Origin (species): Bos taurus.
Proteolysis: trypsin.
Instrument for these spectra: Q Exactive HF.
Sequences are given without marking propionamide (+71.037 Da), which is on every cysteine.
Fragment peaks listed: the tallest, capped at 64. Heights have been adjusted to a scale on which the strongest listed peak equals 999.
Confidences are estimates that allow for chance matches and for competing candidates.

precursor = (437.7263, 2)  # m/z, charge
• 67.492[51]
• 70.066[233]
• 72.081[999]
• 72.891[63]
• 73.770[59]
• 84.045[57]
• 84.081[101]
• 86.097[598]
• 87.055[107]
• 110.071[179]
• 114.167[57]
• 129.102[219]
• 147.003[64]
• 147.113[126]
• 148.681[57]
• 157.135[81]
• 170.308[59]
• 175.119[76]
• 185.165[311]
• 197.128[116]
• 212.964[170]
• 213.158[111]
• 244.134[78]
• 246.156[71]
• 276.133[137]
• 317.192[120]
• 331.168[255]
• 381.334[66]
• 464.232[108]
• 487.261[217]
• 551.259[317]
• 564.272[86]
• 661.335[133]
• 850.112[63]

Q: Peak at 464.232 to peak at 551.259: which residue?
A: Measured gap 87.027 versus residue mass 87.032: a match to serine (S).

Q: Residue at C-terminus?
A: Arginine, written R.

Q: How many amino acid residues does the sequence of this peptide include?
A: A total of 8 residues.

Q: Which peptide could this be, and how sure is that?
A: [-17.0265]-QIVSM[+15.9949]AAR
Probability: 99%

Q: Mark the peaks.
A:
  175.119 y1
  246.156 y2
  317.192 y3
  464.232 y4
  551.259 y5
  276.133 y5^2+
  487.261 y5-CH4SO
  244.134 y5-CH4SO^2+
  84.045 a1
  197.128 a2
  185.165 IV-CO internal
  213.158 IV internal
  72.081 immonium V
  86.097 immonium L/I

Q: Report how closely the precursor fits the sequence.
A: Calc. m/z 437.7262, error +0.2 ppm.

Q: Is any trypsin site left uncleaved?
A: No.

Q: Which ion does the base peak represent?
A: m/z 72.081 corresponds to immonium V, i.e. the immonium ion of valine.

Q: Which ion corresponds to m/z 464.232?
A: Assignment for m/z 464.232: y4, i.e. the last 4 residues (MAAR), charge 1+.